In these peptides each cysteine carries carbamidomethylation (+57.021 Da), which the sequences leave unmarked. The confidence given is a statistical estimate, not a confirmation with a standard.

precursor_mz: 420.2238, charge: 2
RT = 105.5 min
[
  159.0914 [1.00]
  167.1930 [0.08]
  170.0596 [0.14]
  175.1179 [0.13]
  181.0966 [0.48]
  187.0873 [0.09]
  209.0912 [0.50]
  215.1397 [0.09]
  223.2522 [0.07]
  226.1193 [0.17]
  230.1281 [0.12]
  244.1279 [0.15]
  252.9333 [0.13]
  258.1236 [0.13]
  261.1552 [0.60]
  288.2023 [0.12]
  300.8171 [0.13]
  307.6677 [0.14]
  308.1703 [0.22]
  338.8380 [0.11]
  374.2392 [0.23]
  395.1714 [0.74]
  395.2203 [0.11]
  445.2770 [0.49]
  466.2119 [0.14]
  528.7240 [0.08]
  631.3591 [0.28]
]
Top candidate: [Gln->pyro-Glu]-QPWALNK
Estimated probability: 99%
Modified residues: cyclisation to pyroglutamate on the N-terminus
Monoisotopic mass: 838.4337 Da
Precursor error: -0.8 ppm
Protein: Methionine--tRNA ligase (metG, O67298)
Assignments:
imm. W 159.0914
a2+ 181.0966
b2+ 209.0912
internal-WA-CO 230.1281
y2-NH3+ 244.1279
internal-WA 258.1236
y2+ 261.1552
y5-NH3++ 307.6677
y3+ 374.2392
b3+ 395.1714
y4+ 445.2770
b4+ 466.2119
y5+ 631.3591

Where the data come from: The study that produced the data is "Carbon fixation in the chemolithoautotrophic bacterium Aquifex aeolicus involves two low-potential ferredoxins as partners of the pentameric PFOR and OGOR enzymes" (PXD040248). This sample is of Aquifex aeolicus origin. Sample details: strain: VF5; material: cells; medium: SME mineral medium with thiosulfate under H2/CO2; time: late exponential phase; extract: total protein extract (5% SDS), S-Trap digestion. Peptides were produced with trypsin as the protease. Note that the data were acquired on Q Exactive with HCD fragmentation.